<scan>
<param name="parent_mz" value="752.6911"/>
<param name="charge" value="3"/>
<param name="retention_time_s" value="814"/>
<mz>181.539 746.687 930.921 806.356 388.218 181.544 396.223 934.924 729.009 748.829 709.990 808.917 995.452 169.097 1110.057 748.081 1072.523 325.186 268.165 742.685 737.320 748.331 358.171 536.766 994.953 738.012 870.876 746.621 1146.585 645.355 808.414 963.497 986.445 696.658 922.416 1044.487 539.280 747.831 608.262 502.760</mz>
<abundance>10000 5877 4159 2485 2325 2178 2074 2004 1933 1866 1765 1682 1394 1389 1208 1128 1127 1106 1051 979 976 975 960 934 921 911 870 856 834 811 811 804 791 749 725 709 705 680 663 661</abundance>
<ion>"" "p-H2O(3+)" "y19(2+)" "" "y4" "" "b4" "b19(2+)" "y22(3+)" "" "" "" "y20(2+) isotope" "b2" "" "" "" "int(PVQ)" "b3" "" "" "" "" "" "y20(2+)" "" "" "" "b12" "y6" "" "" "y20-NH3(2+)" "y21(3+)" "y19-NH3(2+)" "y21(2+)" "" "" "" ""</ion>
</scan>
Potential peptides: {"APVQPQQSPAAAPGGTDEKPSGK and a calcium ion in place of two protons (+37.947 Da), position not fixed by the fragments": "40%", "another sequence or form": "60%"}
Neutral mass: 2255.051 Da

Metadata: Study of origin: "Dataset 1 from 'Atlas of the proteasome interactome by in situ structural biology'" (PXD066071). In terms of species, the sample is from Homo sapiens. The sample: treatment: in situ SDA crosslinking with UV; fraction: SEC fraction 7. For digestion, trypsin was used. Instrument = Orbitrap Eclipse.